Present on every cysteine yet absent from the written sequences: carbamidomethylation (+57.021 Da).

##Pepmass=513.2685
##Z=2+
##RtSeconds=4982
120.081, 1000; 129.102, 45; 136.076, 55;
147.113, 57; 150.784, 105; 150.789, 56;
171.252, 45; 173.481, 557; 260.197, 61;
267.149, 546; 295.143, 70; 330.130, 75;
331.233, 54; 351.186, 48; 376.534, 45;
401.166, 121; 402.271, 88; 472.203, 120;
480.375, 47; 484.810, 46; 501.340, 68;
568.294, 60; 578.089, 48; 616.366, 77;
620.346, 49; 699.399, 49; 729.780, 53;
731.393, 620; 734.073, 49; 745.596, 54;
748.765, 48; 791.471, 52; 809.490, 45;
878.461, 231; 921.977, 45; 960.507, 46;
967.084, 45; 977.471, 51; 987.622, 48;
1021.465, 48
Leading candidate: FFDDVAALK - 99%
Modified residues: none
Formula: C49H72N10O14
Theoretical neutral mass: 1024.5229 Da
Precursor error: -0.5 ppm
Protein's organism: Chlamydomonas reinhardtii
Interpreted peaks:
- 120.081: Imm-F
- 731.393: y_7+
- 267.149: a_2+
- 878.461: y_8+
- 401.166: int DDVA
- 402.271: y_4+
- 616.366: y_6+
- 330.130: int DDV
- 295.143: b_2+
- 501.340: y_5+
- 260.197: y_2+
- 147.113: y_1+
- 331.233: y_3+
- 129.102: y_1-H2O+

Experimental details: Sampled organism(s): Chlamydomonas reinhardtii. Peptides were generated by digestion with trypsin. Run on Orbitrap Fusion, fragmented with HCD.